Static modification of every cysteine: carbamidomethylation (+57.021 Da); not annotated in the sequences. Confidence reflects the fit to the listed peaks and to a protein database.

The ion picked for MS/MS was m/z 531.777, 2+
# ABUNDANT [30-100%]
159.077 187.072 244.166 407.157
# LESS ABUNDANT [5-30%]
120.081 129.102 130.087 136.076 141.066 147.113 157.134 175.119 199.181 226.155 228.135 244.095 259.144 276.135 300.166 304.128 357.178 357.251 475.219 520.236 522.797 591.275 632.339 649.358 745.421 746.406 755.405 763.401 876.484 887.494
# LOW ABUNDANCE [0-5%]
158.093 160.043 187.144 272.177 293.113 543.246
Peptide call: DALNEYIPK [0.99]
Modifications: none; Theoretical neutral mass: 1061.5393 Da; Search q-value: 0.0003; Protein: Hemolymph juvenile hormone binding protein (A0A8R1WFH9); Protein's organism: Bombyx mori; Observed mass: 1061.539 Da; Order taken from the database: D1-A2
Fragment assignments: 147.113 y1+ | 244.166 y2+ | 357.251 y3+ | 649.358 y5+ | 763.401 y6+ | 876.484 y7+ | 187.072 b2+ | 543.246 b5+ | 129.102 y1-H2O+ | 130.087 y1-NH3+ | 226.155 y2-H2O+ | 159.077 a2+ | 228.135 internal LN | 244.095 internal NE | 293.113 internal EY | 357.178 internal LNE | 407.157 internal NEY | 136.076 immonium Y

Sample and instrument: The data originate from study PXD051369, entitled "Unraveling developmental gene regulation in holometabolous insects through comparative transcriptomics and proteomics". Sample source (organism): Bombyx mori. Recorded for this sample: material: whole animal; time: egg, freshly laid (white); stage: egg. The protease used was trypsin. Acquisition: HCD on Orbitrap Exploris 480.